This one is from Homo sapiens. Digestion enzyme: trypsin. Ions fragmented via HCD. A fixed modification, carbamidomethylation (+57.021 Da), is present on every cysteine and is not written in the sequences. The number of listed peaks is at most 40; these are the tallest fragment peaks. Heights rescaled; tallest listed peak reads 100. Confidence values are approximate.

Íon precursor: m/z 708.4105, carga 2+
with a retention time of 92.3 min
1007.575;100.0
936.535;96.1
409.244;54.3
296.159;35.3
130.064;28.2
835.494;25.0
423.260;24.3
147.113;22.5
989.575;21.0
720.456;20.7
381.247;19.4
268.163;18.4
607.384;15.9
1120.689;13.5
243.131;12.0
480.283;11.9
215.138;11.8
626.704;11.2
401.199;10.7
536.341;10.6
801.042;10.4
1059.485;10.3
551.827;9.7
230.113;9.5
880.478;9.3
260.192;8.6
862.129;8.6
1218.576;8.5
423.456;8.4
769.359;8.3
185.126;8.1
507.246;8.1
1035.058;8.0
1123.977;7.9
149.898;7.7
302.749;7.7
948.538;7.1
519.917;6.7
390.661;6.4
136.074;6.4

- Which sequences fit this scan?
  * [Gln->pyro-Glu]-QAILATDLALYIK (firm)

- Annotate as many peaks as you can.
  147.113	y1+
260.192	y2+
423.260	y3+
536.341	y4+
607.384	y5+
720.456	y6+
835.494	y7+
936.535	y8+
1007.575	y9+
296.159	b3+
409.244	b4+
480.283	b5+
880.478	b9+
989.575	y9-H2O+
551.827	y10-H2O++
268.163	a3+
381.247	a4+
185.126	internal-AI
401.199	internal-LATD
136.074	imm. Y

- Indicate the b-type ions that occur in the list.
  b3, b4, b5 and b9.

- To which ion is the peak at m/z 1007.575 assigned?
  You are looking at y9+ at m/z 1007.575, which corresponds to the last 9 residues (ATDLALYIK), charge 1+.